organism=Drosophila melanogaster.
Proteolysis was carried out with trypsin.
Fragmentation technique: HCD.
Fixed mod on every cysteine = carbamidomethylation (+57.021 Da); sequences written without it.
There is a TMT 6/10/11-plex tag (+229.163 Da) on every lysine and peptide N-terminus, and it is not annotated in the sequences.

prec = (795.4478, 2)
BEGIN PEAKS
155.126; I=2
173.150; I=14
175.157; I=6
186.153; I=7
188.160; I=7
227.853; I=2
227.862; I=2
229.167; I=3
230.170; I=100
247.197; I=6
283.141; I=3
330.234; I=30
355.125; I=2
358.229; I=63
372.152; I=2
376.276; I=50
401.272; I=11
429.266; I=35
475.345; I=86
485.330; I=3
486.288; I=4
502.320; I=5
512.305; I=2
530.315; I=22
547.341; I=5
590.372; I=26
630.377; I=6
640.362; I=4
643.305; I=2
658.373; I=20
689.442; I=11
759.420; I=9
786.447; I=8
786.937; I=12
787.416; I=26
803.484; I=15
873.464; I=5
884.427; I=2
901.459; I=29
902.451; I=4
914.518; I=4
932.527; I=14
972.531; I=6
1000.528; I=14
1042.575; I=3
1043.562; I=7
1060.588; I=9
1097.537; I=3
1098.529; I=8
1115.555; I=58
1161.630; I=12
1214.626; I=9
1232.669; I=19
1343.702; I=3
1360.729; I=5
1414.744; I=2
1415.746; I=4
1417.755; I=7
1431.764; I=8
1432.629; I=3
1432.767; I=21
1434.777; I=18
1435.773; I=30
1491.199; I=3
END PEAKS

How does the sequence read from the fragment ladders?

Precursor at m/z 795.4478 and 2+, hence neutral mass 1588.881 Da.

We read the y series from the C-terminus, starting from water plus a proton (19.018):
y1 376.276: +357.258 = K(+229.16)
y2 475.345: +99.069 = V
y3 590.372: +115.027 = D
y4 689.442: +99.070 = V
y5 803.484: +114.042 = N
y6 932.527: +129.043 = E
y7 1060.588: +128.061 = Q
y8 1161.630: +101.042 = T
y9 1232.669: +71.039 = A
From the end of the y ladder to the whole peptide (MH+): 357.22 = Q with the terminal +229.16

The b ions, taken from the N-terminus, build up from a proton (1.007):
b1 358.229: +357.222 = Q with the terminal +229.16
b2 429.266: +71.037 = A
b3 530.315: +101.049 = T
b4 658.373: +128.058 = Q
b5 787.416: +129.043 = E
b6 901.459: +114.043 = N
b7 1000.528: +99.069 = V
b8 1115.555: +115.027 = D
b9 1214.626: +99.071 = V
Interval from the last b ion to the full peptide (MH+ less H2O): 357.25 = K(+229.16)

The peptide assignment is QATQENVDVK, for which the calculated mass is 1588.883 Da.

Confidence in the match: high
Labelled peaks: {"y1": 376.28, "y2": 475.35, "y3": 590.37, "y4": 689.44, "y5": 803.48, "y6": 932.53, "y7": 1060.59, "y8": 1161.63, "y9": 1232.67, "b1": 358.23, "b2": 429.27, "b3": 530.32, "b4": 658.37, "b5": 787.42, "b6": 901.46, "b7": 1000.53, "b8": 1115.56, "b9": 1214.63, "y6-H2O": 914.52, "y7-H2O": 1042.58, "y7-NH3": 1043.56, "b3-H2O": 512.31, "b4-H2O": 640.36, "b6-NH3": 884.43, "b8-H2O": 1097.54, "b8-NH3": 1098.53, "a1": 330.23, "a2": 401.27, "a3": 502.32, "a4": 630.38, "a5": 759.42, "a6": 873.46, "a7": 972.53, "parent-H2O^2+": 786.45, "parent-NH3^2+": 786.94, "int. QEN": 372.15, "whole tag": 230.17}